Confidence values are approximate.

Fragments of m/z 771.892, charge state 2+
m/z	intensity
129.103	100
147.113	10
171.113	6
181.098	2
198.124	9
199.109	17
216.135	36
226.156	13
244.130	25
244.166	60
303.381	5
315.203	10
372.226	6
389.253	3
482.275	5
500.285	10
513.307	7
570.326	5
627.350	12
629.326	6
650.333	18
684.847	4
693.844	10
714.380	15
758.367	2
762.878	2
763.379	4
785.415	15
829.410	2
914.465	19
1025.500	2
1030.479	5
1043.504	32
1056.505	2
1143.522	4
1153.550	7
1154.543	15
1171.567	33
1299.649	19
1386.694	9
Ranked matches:
1. [Carbamidomethyl]-VSKQEEASGGPTAPK: very likely
Modifications: carbamidomethylation on the N-terminus | Elemental formula: C64H107N19O25 | Monoisotopic mass: 1541.7686 Da | Intensity explained: 96% | Backbone bonds with an ion: 13 of 14 | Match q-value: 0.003 | Protein match: Vasodilator-stimulated phosphoprotein (VASP, P50552) | Position in protein: 238-252 | Species: Homo sapiens | Observed mass: 1541.769 Da | Residues the ladder does not order: P11-T12
Peak annotations: a1+ 129.10, y1+ 147.11, internal-PT-CO 171.11, internal-PT-H2O 181.10, internal-PT 199.11, a2+ 216.14, y2-H2O+ 226.16, b2+ 244.13, y2+ 244.17, y3+ 315.20, b3+ 372.23, b4-H2O+ 482.28, b4+ 500.29, y5+ 513.31, y6+ 570.33, y7+ 627.35, b5+ 629.33, y13++ 650.33, y14-H2O++ 684.85, y14++ 693.84, y8+ 714.38, b6+ 758.37, p-H2O++ 762.88, p-NH3++ 763.38, y9+ 785.42, b7+ 829.41, y10+ 914.47, y11-H2O+ 1025.50, b10+ 1030.48, y11+ 1043.50, y12-H2O+ 1153.55, y12-NH3+ 1154.54, y12+ 1171.57, y13+ 1299.65, y14+ 1386.69

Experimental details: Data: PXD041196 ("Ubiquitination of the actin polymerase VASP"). Derived from Homo sapiens. Recorded for this sample: strain: HEK293; material: immunoprecipitated Myc-VASP gel band; genotype: overexpression of Myc-tagged human VASP; treatment: MG-132; dose: 10 µM; time: 1 h; extract: Myc immunoprecipitation. The proteins had been digested by trypsin. Precursors were fragmented using HCD; instrument: Q Exactive HF.